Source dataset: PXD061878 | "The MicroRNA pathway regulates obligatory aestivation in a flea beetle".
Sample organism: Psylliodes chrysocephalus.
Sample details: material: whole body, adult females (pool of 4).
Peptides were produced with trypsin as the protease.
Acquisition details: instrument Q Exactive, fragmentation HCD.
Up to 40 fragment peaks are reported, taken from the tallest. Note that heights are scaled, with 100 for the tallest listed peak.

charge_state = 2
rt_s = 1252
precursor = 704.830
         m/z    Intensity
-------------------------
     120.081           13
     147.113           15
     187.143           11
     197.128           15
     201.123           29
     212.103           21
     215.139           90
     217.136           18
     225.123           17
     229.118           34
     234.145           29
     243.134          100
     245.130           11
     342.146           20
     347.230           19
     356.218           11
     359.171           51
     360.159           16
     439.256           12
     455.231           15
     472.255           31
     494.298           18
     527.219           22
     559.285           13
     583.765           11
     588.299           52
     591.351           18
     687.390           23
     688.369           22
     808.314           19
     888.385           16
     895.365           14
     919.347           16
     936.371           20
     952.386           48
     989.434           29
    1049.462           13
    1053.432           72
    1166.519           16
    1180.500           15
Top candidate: ELITGC[Carbamidomethyl]M[Oxidation]PQESK (confident)
Monoisotopic mass: 1407.6374 Da; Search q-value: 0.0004; Source protein: Uncharacterized protein (PSYICH_LOCUS2983, A0A9P0CMK9); Measured neutral mass: 1407.645 Da; Residues the ladder does not order: E1-L2, C6-M7, P8-E10
Peaks accounted for: 243.134 = b2, 215.139 = a2, 1053.432 = y9, 588.299 = y5, 952.386 = y8, 989.434 = y9-CH4SO, 234.145 = y2, 527.219 = y9++, 225.123 = b2-H2O, 1166.519 = y10, 888.385 = y8-CH4SO, 147.113 = y1, 895.365 = y7, 439.256 = b4-H2O, 583.765 = y10++, 356.218 = b3
Another precursor seems to contribute: EVMIQC[Carbamidomethyl]EEDQK (2+, m/z 704.81): 229.118 = b2, 360.159 = b3, 808.314 = y6, 936.371 = y7, 1049.462 = y8, 1180.500 = y9